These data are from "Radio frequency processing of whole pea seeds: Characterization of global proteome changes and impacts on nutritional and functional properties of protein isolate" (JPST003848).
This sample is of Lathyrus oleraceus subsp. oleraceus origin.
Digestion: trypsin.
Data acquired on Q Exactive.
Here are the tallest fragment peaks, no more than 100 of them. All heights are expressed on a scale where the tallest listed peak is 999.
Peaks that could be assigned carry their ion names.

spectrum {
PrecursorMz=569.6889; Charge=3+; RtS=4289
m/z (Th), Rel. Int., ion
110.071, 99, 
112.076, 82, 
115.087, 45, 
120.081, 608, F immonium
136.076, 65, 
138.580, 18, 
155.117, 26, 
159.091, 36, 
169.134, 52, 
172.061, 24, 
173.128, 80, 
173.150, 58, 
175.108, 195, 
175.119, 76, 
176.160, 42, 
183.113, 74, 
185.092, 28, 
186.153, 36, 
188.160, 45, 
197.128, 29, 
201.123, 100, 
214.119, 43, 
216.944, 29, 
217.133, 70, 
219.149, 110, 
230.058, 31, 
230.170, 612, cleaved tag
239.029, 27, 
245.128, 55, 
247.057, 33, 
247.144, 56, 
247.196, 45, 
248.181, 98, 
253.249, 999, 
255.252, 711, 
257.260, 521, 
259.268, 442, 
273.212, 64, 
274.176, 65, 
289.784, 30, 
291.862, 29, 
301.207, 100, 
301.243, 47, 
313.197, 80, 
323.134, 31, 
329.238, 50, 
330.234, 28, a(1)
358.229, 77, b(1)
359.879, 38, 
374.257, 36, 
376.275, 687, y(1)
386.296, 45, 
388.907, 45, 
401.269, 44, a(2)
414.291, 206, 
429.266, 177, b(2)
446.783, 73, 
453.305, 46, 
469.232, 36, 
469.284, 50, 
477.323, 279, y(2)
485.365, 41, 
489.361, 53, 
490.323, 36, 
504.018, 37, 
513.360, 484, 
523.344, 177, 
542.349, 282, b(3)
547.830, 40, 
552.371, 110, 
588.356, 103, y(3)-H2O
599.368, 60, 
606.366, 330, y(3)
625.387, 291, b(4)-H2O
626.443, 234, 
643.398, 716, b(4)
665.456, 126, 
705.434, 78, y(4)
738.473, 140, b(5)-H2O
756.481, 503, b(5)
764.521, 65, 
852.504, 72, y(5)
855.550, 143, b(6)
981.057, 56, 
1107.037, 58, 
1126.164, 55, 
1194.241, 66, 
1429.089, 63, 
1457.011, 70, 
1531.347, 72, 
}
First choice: (+229.16)-QALTLVFVETK(+229.16)
Assignment confidence: confident
Mods: a TMT 6/10/11-plex tag on the N-terminus and a TMT 6/10/11-plex tag on K11; Elemental formula: C74[13C]8H137N15[15N]2O21; Calculated mass: 1706.0384 Da; Mass error: +3.8 ppm; Bond coverage: 10 of 10; Species: Pisum sativum; Precursor neutral mass: 1706.045 Da